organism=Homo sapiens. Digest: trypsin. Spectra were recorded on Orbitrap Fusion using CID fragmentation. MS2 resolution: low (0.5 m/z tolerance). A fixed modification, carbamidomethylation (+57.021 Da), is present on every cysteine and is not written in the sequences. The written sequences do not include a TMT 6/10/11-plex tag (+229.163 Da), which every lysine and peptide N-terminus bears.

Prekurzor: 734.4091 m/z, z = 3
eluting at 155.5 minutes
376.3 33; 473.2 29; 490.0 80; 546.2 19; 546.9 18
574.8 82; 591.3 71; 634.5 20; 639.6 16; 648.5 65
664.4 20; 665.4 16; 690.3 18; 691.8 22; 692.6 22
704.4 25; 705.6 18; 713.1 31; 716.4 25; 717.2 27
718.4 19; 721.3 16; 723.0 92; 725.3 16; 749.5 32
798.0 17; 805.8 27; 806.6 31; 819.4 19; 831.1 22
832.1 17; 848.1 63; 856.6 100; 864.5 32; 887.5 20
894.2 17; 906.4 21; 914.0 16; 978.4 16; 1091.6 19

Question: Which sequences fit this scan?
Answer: GMVFSINLGFSDLTNK
ID confidence: near certain

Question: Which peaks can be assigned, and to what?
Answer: y1 376.3, y2-NH3 473.2, b7 2+ or y2 490.0, b8 2+ 546.2, b9 2+ 574.8, y3 591.3, b10 2+ 648.5, b4 664.4, b11 2+ 691.8, y4 704.4, b12 2+ 749.5, b13 2+ 805.8, y5 819.4, b14 2+ 856.6, b6 864.5, y6 906.4, b15 2+ 914.0, b7 978.4, b8 1091.6